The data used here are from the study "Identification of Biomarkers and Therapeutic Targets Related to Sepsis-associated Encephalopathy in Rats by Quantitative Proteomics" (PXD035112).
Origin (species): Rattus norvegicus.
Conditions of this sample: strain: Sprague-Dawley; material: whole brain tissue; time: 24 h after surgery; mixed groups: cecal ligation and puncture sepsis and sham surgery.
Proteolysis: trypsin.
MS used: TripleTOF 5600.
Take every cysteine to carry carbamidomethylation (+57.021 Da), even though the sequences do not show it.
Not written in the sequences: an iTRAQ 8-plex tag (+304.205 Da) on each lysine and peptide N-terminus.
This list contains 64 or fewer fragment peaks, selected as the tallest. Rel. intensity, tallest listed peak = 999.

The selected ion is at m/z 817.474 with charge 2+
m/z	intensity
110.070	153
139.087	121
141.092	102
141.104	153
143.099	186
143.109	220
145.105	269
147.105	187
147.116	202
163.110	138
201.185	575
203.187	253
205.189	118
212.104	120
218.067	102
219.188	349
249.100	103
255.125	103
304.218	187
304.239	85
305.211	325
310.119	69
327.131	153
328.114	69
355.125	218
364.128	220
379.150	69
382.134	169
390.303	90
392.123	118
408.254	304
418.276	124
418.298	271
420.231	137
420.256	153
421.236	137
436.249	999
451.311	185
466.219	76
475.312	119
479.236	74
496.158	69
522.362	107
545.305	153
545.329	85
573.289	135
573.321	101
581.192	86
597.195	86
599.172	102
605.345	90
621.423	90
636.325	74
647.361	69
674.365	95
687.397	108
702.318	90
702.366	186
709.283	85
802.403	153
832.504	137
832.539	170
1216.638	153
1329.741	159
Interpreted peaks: 451.311: y1 +K; 522.362: y2 +A; 621.423: y3 +V; 832.504: y5 +PN; 1216.638: y9; 418.298: b1 +L; 475.312: b2 +G; 687.397: b4 +PD; 408.254: y5-NH3 2+; 390.303: a1; 305.211: whole tag
Assignment: LGPDDPNVAK
ID confidence: 0.99
Chemical formula: C58[13C]14H120N18[15N]2O22; Bonds covered: 7 of 9; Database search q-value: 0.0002; Order not shown by the fragments: P3-D4, P6-N7